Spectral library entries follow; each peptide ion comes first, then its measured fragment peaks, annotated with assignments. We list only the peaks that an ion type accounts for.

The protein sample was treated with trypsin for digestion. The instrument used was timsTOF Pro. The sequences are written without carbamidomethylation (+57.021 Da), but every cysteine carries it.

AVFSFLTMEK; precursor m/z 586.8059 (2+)
[1172.605,100] (precursor)
[552.281,47] (b5)
[665.365,35] (b6)
[766.415,31] (b7)
[508.247,26] (y4)
[407.195,25] (y3)
[748.401,25] (b7-H2O)
[897.452,20] (b8)
[621.334,11] (y5)
[1026.493,10] (b9)
[577.798,8] (precursor-H2O²⁺)
[258.148,7] (y2-H2O)
[637.369,7] (a6)
[524.285,6] (a5)
[738.413,5] (a7)
Conf.: high

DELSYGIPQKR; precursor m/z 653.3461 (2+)
[948.529,100] (y8)
[528.326,99] (y4)
[698.432,95] (y6)
[1305.682,87] (precursor)
[861.497,57] (y7)
[1061.609,29] (y9)
[641.411,21] (y5)
[427.182,21] (b4-H2O)
[647.267,13] (b6-H2O)
[245.079,13] (b2)
[665.279,13] (b6)
[445.192,10] (b4)
[308.123,9] (internal-SYG)
[303.217,9] (y2)
[358.164,8] (b3)
[590.246,8] (b5-H2O)
[511.302,7] (y4-NH3)
[844.471,7] (y7-NH3)
[217.085,5] (a2)
[930.512,4] (y8-H2O)
Conf.: very high

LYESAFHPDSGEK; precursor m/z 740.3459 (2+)
[1479.680,100] (precursor)
[632.289,20] (y6)
[1203.531,16] (y11)
[769.349,8] (y7)
[916.421,7] (y8)
[683.802,6] (y12²⁺)
[848.394,5] (b7)
[420.212,4] (y4)
[1074.488,3] (y10)
[987.453,3] (y9)
[277.158,3] (b2)
[406.198,3] (b3)
[820.398,2] (a7)
[1185.520,2] (y11-H2O)
[711.336,2] (b6)
[535.236,2] (y5)
[537.752,1] (y10²⁺)
[751.342,1] (y7-H2O)
[683.342,1] (a6)
[493.230,1] (b4)
[564.269,1] (b5)
Conf.: very high